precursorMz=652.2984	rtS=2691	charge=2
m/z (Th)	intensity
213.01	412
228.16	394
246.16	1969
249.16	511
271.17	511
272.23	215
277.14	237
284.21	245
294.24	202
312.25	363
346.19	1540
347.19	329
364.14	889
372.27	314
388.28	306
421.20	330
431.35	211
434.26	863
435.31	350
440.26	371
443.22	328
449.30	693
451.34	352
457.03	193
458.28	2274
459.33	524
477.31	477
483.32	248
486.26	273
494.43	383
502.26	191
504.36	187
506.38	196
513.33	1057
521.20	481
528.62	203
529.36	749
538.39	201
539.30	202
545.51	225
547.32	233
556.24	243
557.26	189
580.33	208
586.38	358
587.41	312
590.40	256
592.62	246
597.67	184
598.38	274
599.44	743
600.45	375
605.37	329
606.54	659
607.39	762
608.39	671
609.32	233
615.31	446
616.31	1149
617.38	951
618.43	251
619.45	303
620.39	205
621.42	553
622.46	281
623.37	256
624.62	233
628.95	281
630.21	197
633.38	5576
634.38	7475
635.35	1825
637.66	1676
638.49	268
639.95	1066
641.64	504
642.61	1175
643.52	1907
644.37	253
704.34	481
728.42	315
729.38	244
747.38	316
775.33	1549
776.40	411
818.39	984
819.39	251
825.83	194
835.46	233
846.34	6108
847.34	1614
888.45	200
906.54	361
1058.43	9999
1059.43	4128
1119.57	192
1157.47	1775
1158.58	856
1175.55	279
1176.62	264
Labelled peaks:
ion	m/z
y2	246.16
y4	458.28
y5	529.36
y9	888.45
b5	633.38
b6	704.34
b7	775.33
b8	846.34
b10	1058.43
b11	1157.47
y4-H2O	440.26
b5-H2O	615.31
b5-NH3	616.31
a8	818.39
p-H2O²⁺	643.52
y4 iso1	459.33
b7 iso1	776.40
b8 iso1	847.34
b10 iso1	1059.43
b11 iso1	1158.58
Candidate peptides: {"(+27.99)-RAC(+57.02)GC(+57.02)AAAPDVK": 0.85}
Chemical formula: C51H86N18O18S2 | Monoisotopic mass: 1302.5809 Da | Precursor mass error: +1.0 ppm | Bond coverage: 7 of 11 | Protein match: Tenascin (TNC, P24821) | Residues: 109-120 | Precursor neutral mass: 1302.582 Da

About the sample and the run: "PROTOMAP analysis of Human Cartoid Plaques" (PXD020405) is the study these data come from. The origin of the sample is Homo sapiens. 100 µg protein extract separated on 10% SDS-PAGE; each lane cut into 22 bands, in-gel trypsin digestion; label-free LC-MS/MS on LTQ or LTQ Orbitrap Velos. Recorded for this sample: material: carotid atherosclerotic plaque tissue; clinical group: carotid atherosclerosis; method: SDS-PAGE in-gel tryptic digest, label-free LC-MS/MS; fraction: gel band 1. The digesting enzyme was trypsin. Fragmentation = CID. Fragment tolerance: 0.5 m/z.